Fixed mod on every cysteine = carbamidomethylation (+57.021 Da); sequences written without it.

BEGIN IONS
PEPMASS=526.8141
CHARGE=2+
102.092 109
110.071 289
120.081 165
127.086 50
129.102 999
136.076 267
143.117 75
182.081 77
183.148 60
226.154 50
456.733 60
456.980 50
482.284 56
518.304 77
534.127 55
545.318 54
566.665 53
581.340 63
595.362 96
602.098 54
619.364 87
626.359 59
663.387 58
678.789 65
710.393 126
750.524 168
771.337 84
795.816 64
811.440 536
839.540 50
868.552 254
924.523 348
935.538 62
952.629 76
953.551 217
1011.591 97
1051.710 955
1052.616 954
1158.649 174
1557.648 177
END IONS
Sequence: KLTDIARHV
Est. probability: 99%
Modified residues: none
Elemental formula: C46H81N15O13
Precursor mass error: -0.2 ppm
Explained intensity: 34%
Backbone bonds with an ion: 6 of 8
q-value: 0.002
Protein match: DIS3-like exonuclease 1 (DIS3L, Q8TF46)
Position in protein: 631-639
Measured neutral mass: 1051.614 Da
Residues whose order the peaks leave open: A6-H8
Interpreted peaks: 482.284 y4; 595.362 y5; 710.393 y6; 811.440 y7; 924.523 y8; 935.538 b8; 518.304 prec-NH3++; 1052.616 prec; 110.071 immonium H

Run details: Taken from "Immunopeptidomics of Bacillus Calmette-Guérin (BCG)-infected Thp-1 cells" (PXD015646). Conditions of this sample: organism: Homo sapiens infected with Mycobacterium bovis BCG; strain: THP-1; material: macrophage-like cells (PMA-differentiated); treatment: infection with BCG-GFP; extract: HLA class I-bound peptides (W6/32 immunoprecipitation); fraction: pooled even HPLC fractions. Digestion enzyme: none used. Spectrometer: Orbitrap Fusion Lumos.